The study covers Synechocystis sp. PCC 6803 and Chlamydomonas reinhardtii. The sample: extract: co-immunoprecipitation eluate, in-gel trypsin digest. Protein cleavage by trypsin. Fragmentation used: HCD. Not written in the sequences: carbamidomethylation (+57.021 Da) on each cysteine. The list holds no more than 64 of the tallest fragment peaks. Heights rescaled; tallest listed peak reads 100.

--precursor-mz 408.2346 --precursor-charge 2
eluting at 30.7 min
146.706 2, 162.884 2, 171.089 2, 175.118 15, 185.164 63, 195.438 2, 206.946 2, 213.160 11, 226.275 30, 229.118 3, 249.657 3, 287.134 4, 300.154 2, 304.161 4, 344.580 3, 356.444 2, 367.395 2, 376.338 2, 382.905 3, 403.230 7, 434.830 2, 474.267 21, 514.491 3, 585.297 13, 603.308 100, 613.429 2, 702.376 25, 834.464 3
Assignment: LVEAVER [confident, 99%]
Theoretical neutral mass: 814.4549 Da
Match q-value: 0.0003
Observed mass: 814.455 Da
Residues the ladder does not order: none
Interpreted peaks:
- 603.308: y5
- 185.164: a2
- 702.376: y6
- 474.267: y4
- 175.118: y1
- 585.297: y5-H2O
- 213.160: b2
- 403.230: y3
- 304.161: y2
- 287.134: y2-NH3
- 229.118: int(VE)
- 300.154: int(VEA)